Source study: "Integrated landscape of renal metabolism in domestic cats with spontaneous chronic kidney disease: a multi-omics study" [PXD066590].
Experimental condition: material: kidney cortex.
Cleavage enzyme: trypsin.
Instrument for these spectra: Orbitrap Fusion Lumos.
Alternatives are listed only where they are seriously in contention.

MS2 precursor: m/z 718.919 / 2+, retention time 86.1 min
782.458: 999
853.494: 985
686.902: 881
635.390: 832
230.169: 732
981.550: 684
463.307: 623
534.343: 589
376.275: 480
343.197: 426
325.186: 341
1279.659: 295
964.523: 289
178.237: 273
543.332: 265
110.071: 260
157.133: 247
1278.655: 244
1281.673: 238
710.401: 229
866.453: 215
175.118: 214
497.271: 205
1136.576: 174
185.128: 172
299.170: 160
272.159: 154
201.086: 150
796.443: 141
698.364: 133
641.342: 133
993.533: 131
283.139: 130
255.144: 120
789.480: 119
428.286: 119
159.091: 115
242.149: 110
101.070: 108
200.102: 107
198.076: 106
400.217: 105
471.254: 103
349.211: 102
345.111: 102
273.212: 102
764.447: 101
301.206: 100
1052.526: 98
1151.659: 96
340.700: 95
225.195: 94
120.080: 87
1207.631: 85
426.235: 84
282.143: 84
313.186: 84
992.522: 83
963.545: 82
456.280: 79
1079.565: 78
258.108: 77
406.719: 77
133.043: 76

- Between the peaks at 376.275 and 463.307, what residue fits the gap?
  The interval measures 87.032 and matches serine (S), residue mass 87.032.

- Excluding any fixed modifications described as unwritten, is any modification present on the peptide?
  Yes, as follows: a TMT 6/10/11-plex tag on K12.

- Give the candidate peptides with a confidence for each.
  AITGIQAFTASK(tmt)
Posterior probability: 99%

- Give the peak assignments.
  y1 at 376.28 | y2 at 463.31 | y3 at 534.34 | y4 at 635.39 | y5 at 782.46 | y6 at 853.49 | y7 at 981.55 | y9 at 1151.66 | b2 at 185.13 | b4 at 343.20 | b5 at 456.28 | y5-H2O at 764.45 | y7-H2O at 963.55 | y7-NH3 at 964.52 | b4-H2O at 325.19 | a2 at 157.13 | a5 at 428.29 | p-NH3++ at 710.40 | internal QA at 200.10 | internal IQ at 242.15 | internal ITG at 272.16 | internal GIQ at 299.17 | internal IQA at 313.19 | internal TGIQ at 400.22 | imm(Q) at 101.07 | imm(F) at 120.08 | cleaved tag at 230.17

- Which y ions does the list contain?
  y1, y2, y3, y4, y5, y6, y7 and y9.

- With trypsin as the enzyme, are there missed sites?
  Missed sites: 0.

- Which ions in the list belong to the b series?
  b2, b4 and b5.

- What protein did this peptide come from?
  Glutaryl-CoA dehydrogenase, mitochondrial (GCDH, A0ABI8ART4), residues 427 to 438.